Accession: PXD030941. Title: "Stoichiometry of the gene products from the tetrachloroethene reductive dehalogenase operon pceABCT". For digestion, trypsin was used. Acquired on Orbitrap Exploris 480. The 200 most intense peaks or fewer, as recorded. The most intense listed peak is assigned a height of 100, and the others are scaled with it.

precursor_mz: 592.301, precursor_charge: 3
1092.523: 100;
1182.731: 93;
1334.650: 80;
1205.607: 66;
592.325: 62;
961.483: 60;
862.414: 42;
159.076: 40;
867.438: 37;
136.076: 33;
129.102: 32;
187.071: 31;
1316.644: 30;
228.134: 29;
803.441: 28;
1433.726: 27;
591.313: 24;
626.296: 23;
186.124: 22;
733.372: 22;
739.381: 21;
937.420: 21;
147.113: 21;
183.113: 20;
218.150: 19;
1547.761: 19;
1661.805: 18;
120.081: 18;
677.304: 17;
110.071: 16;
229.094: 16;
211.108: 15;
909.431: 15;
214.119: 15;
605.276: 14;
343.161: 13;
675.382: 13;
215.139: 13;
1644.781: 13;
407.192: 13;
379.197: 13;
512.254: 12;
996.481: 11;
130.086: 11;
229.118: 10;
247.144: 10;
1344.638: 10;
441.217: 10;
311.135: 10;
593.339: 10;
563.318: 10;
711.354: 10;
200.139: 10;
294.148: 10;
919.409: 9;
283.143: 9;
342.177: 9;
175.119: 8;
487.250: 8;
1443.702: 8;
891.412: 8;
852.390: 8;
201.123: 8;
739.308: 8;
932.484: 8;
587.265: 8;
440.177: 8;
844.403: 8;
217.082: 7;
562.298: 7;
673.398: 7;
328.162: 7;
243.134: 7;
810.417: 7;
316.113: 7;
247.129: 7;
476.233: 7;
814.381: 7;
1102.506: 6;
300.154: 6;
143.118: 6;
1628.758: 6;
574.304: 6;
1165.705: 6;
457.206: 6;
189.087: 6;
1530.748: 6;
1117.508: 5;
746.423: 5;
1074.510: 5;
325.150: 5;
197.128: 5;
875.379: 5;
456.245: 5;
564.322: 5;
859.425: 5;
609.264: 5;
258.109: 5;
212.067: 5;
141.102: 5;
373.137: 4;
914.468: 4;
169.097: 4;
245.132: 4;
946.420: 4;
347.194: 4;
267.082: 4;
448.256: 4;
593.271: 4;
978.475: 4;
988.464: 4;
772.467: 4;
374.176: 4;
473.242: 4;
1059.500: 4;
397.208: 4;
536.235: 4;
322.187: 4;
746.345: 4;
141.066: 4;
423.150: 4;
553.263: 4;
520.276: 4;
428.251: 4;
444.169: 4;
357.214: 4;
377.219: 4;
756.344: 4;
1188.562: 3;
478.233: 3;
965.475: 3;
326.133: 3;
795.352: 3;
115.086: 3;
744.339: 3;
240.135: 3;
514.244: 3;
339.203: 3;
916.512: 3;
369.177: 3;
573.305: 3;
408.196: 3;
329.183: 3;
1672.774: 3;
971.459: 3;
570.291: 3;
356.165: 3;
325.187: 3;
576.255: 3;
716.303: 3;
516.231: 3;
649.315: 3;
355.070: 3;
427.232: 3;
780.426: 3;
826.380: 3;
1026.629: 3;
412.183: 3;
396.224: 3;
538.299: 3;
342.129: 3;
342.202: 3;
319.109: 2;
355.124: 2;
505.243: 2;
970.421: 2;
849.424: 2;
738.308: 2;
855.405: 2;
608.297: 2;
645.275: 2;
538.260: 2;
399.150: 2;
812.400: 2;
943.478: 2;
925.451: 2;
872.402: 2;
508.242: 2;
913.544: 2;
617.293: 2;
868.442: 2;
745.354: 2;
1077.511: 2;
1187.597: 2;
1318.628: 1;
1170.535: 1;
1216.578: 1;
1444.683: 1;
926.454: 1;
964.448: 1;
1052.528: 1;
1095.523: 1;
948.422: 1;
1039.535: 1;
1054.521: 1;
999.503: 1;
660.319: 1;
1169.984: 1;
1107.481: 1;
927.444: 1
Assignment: LNNVEIMVEKEEEAK - very high
PTMs: none
Chemical formula: C75H127N19O28S
Theoretical neutral mass: 1773.8819 Da
Bonds covered: 14 of 14
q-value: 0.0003
Observed mass: 1773.881 Da
Residues whose order the peaks leave open: none
What each peak is: y(1)-H2O at 129.102, y(1)-NH3 at 130.086, y(1) at 147.113, internal NV-CO at 186.124, a(2) at 200.139, y(2)-NH3 at 201.123, b(2)-NH3 at 211.108, internal NV at 214.119, internal EI-CO at 215.139, y(2) at 218.150, b(2) at 228.134, internal NN at 229.094, internal VE at 229.118, internal EI at 243.134, internal IM at 245.132, b(3)-NH3 at 325.150, internal NNV at 328.162, y(3)-H2O at 329.183, internal VEK-H2O at 339.203, b(3) at 342.177, internal VEI at 342.202, internal NVE at 343.161, y(3) at 347.194, internal EIM-H2O at 356.165, internal VEK at 357.214, internal EIM at 374.176, internal NVEI at 456.245, internal NNVE at 457.206, internal VEIM at 473.242, y(4) at 476.233, internal EKEE at 516.231, b(5)-NH3 at 553.263, b(5) at 570.291, y(5)-H2O at 587.265, y(5) at 605.276, y(6) at 733.372, y(7)-H2O at 844.403, y(7) at 862.414, y(8)-H2O at 943.478, y(8) at 961.483, y(9)-H2O at 1074.510, y(9) at 1092.523, y(10)-H2O at 1187.597, y(10) at 1205.607, y(11)-H2O at 1316.644, y(11) at 1334.650, y(12) at 1433.726, y(13)-NH3 at 1530.748, y(13) at 1547.761, y(14)-NH3 at 1644.781, y(14) at 1661.805
Likely interfering peptide: DAEGALNAFM[+15.9949]K [z=2] - b(2) at 187.071, y(2) at 294.148, b(3) at 316.113, b(4) at 373.137, y(3) at 441.217, b(5) at 444.169, y(4) at 512.254, y(5) at 626.296, y(6) at 739.381, y(7) at 810.417, y(8) at 867.438, y(9) at 996.481